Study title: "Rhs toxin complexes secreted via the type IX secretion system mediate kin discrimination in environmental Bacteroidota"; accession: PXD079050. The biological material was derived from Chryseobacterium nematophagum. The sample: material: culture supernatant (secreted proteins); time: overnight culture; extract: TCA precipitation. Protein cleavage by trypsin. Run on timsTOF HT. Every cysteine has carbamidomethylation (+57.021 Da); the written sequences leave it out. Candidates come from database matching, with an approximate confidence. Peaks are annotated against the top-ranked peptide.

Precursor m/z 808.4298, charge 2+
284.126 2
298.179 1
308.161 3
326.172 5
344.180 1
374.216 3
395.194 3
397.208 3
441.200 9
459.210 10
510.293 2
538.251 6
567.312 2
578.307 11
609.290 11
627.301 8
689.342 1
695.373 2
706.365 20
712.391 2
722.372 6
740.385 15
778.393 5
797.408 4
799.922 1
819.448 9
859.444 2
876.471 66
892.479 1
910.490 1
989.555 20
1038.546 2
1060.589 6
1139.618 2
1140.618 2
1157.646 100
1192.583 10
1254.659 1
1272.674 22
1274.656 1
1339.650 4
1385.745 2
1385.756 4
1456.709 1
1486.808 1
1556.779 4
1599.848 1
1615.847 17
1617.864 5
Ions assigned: [(374.22, "y3 +QAR"), (578.31, "y5 +GF"), (706.37, "y6 +Q"), (819.45, "y7 +L"), (876.47, "y8 +G"), (989.56, "y9 +L"), (1060.59, "y10 +A"), (1157.65, "y11 +P"), (1272.67, "y12 +D"), (1385.76, "y13 +I"), (1486.81, "y14 +T"), (344.18, "b3 +ETI"), (459.21, "b4 +D"), (627.30, "b6 +PA"), (740.39, "b7 +L"), (797.41, "b8 +G"), (910.49, "b9 +L"), (1038.55, "b10 +Q"), (689.34, "y6-NH3"), (859.44, "y8-NH3"), (1140.62, "y11-NH3"), (1254.66, "y12-H2O"), (326.17, "b3-H2O"), (441.20, "b4-H2O"), (538.25, "b5-H2O"), (609.29, "b6-H2O"), (722.37, "b7-H2O"), (892.48, "b9-H2O"), (712.39, "a7"), (799.92, "prec-NH3++"), (1615.85, "prec"), (284.13, "internal DPA"), (397.21, "internal IDPA")]
Plausible peptides:
- ETIDPALGLQGFQAR (0.99)
Chemical formula: C71H114N20O23
Calculated monoisotopic mass: 1614.8366 Da
Share of listed intensity explained: 89%
Bond coverage: 11 of 14
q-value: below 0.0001
Protein match: Succinate--CoA ligase [ADP-forming] subunit beta (sucC, A0A3M7L5H1)
Taxon: Chryseobacterium nematophagum
Precursor neutral mass: 1614.845 Da
Order not shown by the fragments: G11-F12, Q13-R15